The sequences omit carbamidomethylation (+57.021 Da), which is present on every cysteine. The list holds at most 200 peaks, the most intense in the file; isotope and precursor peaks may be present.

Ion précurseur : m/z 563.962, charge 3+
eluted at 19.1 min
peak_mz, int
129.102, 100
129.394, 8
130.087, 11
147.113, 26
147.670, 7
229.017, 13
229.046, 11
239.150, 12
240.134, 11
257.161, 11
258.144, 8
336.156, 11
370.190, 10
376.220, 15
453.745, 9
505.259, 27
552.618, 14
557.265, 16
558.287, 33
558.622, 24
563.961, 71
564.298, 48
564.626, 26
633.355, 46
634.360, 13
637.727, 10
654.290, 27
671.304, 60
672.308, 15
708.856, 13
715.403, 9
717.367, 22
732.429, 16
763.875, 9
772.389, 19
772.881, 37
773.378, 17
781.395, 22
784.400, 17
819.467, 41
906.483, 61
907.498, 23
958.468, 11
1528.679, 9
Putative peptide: KQGQDNLSSVKETQK
Est. probability: 99%
Lower-ranked matches: none
Mods: none
Molecular formula: C69H120N22O27
Monoisotopic mass: 1688.8693 Da
Intensity explained: 87%
Organism: Homo sapiens
Observed mass: 1688.864 Da
Order taken from the database: G3-D5, T13-Q14
Peak labels:
y1-H2O: 129.102
y1-NH3: 130.087
y1: 147.113
b2-H2O: 239.150
b2-NH3: 240.134
b2: 257.161
y2-NH3: 258.144
b6^2: 336.156
y3: 376.220
y8^2: 453.745
y4: 505.259
b5: 557.265
prec-NH3^3: 558.287
prec-NH3^3 iso1: 558.622
prec^3: 563.961
prec^3 iso1: 564.298
y5: 633.355
y5 iso1: 634.360
b6-NH3: 654.290
b6: 671.304
b6 iso1: 672.308
y13-NH3^2: 708.856
y6-NH3: 715.403
y13^2: 717.367
y6: 732.429
b14-NH3^2: 763.875
b14^2: 772.389
y14-NH3^2: 772.881
y14-NH3^2 iso1: 773.378
y14^2: 781.395
b7: 784.400
y7: 819.467
y8: 906.483
b9: 958.468

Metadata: Sample origin: Homo sapiens. The sample: material: frontal cortex; clinical group: Alzheimer's disease. Digestion enzyme: Lys-N. Data were collected with HCD fragmentation on Orbitrap Eclipse.